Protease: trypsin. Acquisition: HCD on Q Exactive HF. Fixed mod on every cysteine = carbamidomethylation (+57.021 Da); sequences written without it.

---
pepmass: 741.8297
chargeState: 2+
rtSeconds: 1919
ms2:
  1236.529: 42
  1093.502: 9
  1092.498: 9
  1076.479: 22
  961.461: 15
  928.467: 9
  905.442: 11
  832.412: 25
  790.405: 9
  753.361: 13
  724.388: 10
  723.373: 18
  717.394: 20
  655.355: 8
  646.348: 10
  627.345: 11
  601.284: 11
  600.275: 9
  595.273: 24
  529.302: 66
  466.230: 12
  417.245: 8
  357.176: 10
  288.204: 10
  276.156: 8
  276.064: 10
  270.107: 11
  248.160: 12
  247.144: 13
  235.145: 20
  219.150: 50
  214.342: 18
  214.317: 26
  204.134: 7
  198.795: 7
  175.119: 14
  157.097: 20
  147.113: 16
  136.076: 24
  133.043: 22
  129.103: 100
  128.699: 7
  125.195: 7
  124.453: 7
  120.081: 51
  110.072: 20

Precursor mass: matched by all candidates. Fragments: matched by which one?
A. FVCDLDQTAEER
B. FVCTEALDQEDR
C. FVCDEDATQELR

FVCDEDATQELR, labeled C. Matches (b and y ions) = 5 for A, 4 for B and 10 for C.

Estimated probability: 0.99
Peaks accounted for:
y1 175.119
y2 288.204
y3 417.245
y5 646.348
y6 717.394
y7 832.412
y8 961.461
y9 1076.479
y10 1236.529
b2 247.144
a2 219.150
immonium F 120.081
immonium C(cam) 133.043